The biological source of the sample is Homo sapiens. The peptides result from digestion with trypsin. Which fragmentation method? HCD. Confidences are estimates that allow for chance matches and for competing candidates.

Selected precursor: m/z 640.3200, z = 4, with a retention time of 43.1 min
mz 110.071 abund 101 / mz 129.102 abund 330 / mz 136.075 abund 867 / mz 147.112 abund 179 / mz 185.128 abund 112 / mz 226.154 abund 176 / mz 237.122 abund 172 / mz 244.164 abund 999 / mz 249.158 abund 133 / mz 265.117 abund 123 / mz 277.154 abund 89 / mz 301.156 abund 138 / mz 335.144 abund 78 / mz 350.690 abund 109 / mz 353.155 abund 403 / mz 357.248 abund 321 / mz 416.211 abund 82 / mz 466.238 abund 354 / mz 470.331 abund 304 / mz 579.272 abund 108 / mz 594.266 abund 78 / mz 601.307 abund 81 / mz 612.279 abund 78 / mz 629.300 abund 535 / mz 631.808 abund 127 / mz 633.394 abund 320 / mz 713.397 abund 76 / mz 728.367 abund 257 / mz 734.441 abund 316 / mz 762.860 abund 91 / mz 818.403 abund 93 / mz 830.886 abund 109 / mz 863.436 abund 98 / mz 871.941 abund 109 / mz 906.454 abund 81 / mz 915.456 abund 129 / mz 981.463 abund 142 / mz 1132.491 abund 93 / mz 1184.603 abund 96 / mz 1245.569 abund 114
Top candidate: TNHIYVSSDDIKETGYTYILPK picked at isotope +1
P(correct): 0.90
Share of listed intensity explained: 88%
From protein: Pre-mRNA-processing-splicing factor 8 (PRPF8, Q6P2Q9)
Organism: Homo sapiens
Order not fixed by the main ion series: T1-H3, S8-D10, E13-G15
Peak identities:
mz 110.071 abund 101 "imm(H)" / mz 129.102 abund 330 "y1-H2O" / mz 136.075 abund 867 "imm(Y)" / mz 147.112 abund 179 "y1" / mz 185.128 abund 112 "?" / mz 226.154 abund 176 "y2-H2O" / mz 237.122 abund 172 "int. YT-CO" / mz 244.164 abund 999 "y2" / mz 249.158 abund 133 "int. IY-CO" / mz 265.117 abund 123 "int. YT" / mz 277.154 abund 89 "int. IY" / mz 301.156 abund 138 "?" / mz 335.144 abund 78 "b3-H2O" / mz 350.690 abund 109 "?" / mz 353.155 abund 403 "b3" / mz 357.248 abund 321 "y3" / mz 416.211 abund 82 "int. KETG" / mz 466.238 abund 354 "b4" / mz 470.331 abund 304 "y4" / mz 579.272 abund 108 "?" / mz 594.266 abund 78 "?" / mz 601.307 abund 81 "a5" / mz 612.279 abund 78 "b5-NH3" / mz 629.300 abund 535 "b5" / mz 631.808 abund 127 "?" / mz 633.394 abund 320 "y5" / mz 713.397 abund 76 "y12 2+" / mz 728.367 abund 257 "b6" / mz 734.441 abund 316 "y6" / mz 762.860 abund 91 "?" / mz 818.403 abund 93 "?" / mz 830.886 abund 109 "b15 2+" / mz 863.436 abund 98 "y15-NH3 2+" / mz 871.941 abund 109 "y15 2+" / mz 906.454 abund 81 "y16-H2O 2+" / mz 915.456 abund 129 "y16 2+" / mz 981.463 abund 142 "?" / mz 1132.491 abund 93 "b10" / mz 1184.603 abund 96 "y10" / mz 1245.569 abund 114 "b11"